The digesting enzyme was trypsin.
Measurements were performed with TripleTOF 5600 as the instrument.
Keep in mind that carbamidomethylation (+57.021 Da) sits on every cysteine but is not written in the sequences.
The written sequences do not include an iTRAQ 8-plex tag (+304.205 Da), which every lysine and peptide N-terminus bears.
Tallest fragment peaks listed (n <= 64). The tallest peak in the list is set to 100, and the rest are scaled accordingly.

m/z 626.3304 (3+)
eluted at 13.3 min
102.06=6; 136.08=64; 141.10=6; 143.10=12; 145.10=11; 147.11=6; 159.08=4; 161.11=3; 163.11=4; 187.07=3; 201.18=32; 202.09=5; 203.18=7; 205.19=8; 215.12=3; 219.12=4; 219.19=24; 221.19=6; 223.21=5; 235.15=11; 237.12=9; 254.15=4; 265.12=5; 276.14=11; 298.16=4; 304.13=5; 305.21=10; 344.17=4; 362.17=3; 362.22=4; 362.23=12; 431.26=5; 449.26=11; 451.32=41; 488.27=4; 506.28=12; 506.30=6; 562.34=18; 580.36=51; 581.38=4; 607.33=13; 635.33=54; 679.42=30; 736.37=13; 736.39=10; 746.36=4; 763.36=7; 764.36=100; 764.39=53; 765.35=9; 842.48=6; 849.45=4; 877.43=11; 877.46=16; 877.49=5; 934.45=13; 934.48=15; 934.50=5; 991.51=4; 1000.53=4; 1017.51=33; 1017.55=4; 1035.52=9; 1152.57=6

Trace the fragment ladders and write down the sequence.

The precursor at m/z 626.3304, charge 3+, has a neutral mass of 1875.969 Da.

y ladder as read from the C-terminus, with water plus a proton (19.018) as the base:
y1 451.32: +432.30 = K(+304.21)
y2 580.36: +129.04 = E
y3 679.42: +99.06 = V
y4 842.48: +163.06 = Y
Gap between the last y ion and the whole peptide (MH+): 1034.50 = a gap that this step does not resolve

In the b series, reading runs from the N-terminus and begins at a proton (1.007):
b1 362.23: +361.22 = G with the terminal +304.21
b2 449.26: +87.03 = S
b3 506.28: +57.02 = G
b4 635.33: +129.05 = E
b5 764.36: +129.03 = E
b6 877.46: +113.10 = L/I
b7 934.48: +57.02 = G
b8 1035.52: +101.04 = T

Result: GSGEEIGTYVEK, 1876.004 Da (calculated). The mass differences alone cannot distinguish L from I.

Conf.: 0.99
Peaks accounted for:
- imm. E, 102.06
- imm. Y, 136.08
- int. GE, 187.07
- tag ion, 305.21
- b_1, 362.23
- b_2-H2O, 431.26
- b_2, 449.26
- y_1, 451.32
- b_3-H2O, 488.27
- b_3, 506.28
- y_2-H2O, 562.34
- y_2, 580.36
- b_4, 635.33
- y_3, 679.42
- b_5-H2O, 746.36
- b_5, 764.36
- y_4, 842.48
- a_6, 849.45
- b_6, 877.46
- b_7, 934.48
- b_8-H2O, 1017.51
- b_8, 1035.52